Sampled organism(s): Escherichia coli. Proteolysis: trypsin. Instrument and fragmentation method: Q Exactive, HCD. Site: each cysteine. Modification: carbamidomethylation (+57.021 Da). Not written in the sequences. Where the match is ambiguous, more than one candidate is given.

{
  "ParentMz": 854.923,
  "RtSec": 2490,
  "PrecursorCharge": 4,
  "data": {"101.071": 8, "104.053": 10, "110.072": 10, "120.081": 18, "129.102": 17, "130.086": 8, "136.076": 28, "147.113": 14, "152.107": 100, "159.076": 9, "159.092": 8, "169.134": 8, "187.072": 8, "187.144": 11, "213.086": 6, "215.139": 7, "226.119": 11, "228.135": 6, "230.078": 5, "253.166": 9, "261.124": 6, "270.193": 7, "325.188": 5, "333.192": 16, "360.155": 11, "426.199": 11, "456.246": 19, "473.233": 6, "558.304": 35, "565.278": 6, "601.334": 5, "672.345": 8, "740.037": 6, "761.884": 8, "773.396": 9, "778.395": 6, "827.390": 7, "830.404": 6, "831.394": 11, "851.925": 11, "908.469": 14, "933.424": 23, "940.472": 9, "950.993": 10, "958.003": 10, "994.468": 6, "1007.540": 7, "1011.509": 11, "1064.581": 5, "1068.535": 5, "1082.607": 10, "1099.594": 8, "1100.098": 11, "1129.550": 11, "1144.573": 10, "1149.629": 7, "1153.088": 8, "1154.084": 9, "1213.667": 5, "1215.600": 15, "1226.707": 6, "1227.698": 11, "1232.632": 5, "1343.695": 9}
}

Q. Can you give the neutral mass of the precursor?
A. Using (m/z − 1.00728) × 4, the mass is 3415.663 Da.

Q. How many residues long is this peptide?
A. 29 amino acid residues.

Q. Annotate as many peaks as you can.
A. 147.113 -> y(1) +K, 333.192 -> y(2) +W, 558.304 -> y(4) +PQ, 672.345 -> y(5) +N, 773.396 -> y(6) +T, 933.424 -> y(7) +C, 1129.550 -> y(8) +K(cr), 565.278 -> y(8)++, 270.193 -> b(2) +IR, 827.390 -> b(7), 940.472 -> b(8) +L, 1011.509 -> b(9) +A, 1068.535 -> b(10) +G, 1215.600 -> b(11) +F, 1343.695 -> b(12) +K, 778.395 -> b(14)++ +PD, 851.925 -> b(15)++ +F, 908.469 -> b(16)++ +I, 958.003 -> b(17)++ +V, 1144.573 -> b(21)++, 129.102 -> y(1)-H2O, 130.086 -> y(1)-NH3, 253.166 -> b(2)-NH3, 213.086 -> internal-PD, 226.119 -> internal-PQ, 325.188 -> internal-GAK(cr), 360.155 -> internal-PDF, 101.071 -> imm. Q, 104.053 -> imm. M, 120.081 -> imm. F, 159.092 -> imm. W

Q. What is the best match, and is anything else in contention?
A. IRPSDEELAGFKPDFIVMNGAK(cr)CTNPQWK (fairly high, 90%)

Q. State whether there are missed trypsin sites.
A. Zero.

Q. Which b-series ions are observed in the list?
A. b2, b7, b8, b9, b10, b11, b12, b14, b15, b16, b17 and b21.

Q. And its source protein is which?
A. Phosphoenolpyruvate carboxykinase (ATP) (pckA, Q8X733), residues 153 to 181.

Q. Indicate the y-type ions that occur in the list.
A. y1, y2, y4, y5, y6, y7 and y8.